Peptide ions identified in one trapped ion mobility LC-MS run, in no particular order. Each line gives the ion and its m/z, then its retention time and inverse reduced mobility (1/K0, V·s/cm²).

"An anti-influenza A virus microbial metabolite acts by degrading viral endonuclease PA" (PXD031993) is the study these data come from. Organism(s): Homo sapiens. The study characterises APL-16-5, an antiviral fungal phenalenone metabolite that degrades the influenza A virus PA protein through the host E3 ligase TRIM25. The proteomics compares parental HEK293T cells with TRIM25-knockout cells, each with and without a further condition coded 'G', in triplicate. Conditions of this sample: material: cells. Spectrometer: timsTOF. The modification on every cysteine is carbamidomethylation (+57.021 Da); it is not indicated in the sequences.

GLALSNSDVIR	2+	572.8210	37.5	0.915
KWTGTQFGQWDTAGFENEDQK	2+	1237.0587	50.7	1.281
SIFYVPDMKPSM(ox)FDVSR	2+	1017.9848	63.3	1.204
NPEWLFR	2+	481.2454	51.2	0.821
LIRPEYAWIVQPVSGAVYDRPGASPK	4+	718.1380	61.4	1.007
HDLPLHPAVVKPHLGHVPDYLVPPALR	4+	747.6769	56.7	1.017
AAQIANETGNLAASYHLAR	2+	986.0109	39.8	1.221
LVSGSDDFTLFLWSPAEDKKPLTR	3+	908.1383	73.6	1.052
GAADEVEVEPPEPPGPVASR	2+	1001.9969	42.1	1.167
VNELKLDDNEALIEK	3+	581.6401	39.9	0.850
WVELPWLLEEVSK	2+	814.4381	88.1	1.059
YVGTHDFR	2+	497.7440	10.5	0.857
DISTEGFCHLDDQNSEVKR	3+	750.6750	31.3	0.966
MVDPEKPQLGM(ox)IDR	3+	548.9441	29.9	0.837
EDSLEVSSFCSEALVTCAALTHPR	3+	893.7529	67.8	1.109
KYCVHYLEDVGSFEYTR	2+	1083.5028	44.8	1.264
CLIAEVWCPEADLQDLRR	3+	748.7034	72.7	0.960
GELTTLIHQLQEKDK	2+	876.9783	51.1	1.184
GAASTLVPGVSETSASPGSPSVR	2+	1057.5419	41.3	1.182
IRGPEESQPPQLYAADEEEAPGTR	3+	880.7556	33.8	0.969
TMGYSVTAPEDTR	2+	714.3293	26.9	0.980
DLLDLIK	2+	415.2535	72.3	0.780
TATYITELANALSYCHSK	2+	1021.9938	69.1	1.287
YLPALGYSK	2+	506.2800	37.5	0.863
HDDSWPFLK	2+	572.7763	47.8	0.917
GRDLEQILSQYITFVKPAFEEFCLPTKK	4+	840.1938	88.3	1.044
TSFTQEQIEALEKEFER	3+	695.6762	70.2	0.941
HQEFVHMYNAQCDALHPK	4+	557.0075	26.0	0.862
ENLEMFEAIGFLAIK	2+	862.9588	88.6	1.102